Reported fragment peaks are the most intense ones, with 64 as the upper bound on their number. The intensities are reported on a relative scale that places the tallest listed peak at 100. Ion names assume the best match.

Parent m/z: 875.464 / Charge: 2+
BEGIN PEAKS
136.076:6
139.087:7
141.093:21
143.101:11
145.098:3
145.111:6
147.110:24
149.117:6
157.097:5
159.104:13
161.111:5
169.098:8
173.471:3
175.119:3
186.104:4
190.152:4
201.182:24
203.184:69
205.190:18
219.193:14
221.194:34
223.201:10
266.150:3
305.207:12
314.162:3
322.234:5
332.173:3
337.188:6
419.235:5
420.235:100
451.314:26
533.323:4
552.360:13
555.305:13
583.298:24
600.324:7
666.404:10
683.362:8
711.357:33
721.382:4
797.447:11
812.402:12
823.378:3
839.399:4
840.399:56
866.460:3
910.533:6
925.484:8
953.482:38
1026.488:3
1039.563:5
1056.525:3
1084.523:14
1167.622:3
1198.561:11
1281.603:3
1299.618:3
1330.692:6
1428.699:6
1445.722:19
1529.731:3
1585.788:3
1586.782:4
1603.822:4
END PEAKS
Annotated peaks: y1+ 451.314, y2+ 552.360, y3+ 666.404, y4+ 797.447, y5+ 910.533, y6+ 1039.563, y7+ 1167.622, y8+ 1330.692, b1+ 420.235, b2+ 583.298, b3+ 711.357, b4+ 840.399, b5+ 953.482, b6+ 1084.523, b7+ 1198.561, b8+ 1299.618, b4-NH3+ 823.378, b8-H2O+ 1281.603, a2+ 555.305, a3+ 683.362, a4+ 812.402, a5+ 925.484, a6+ 1056.525, parent-H2O++ 866.460, imm Y 136.076
Peptide call: [iTRAQ8plex]-DYQELMNTK[iTRAQ8plex] (prob. 0.99)
Chemical formula: C62[13C]14H124N18[15N]2O24S | Precursor neutral mass: 1748.913 Da

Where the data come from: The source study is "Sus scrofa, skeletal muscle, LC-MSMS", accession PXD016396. The biological material was derived from Sus scrofa domesticus. Proteolysis: trypsin. Fragmentation by HCD; spectra measured on Orbitrap Fusion.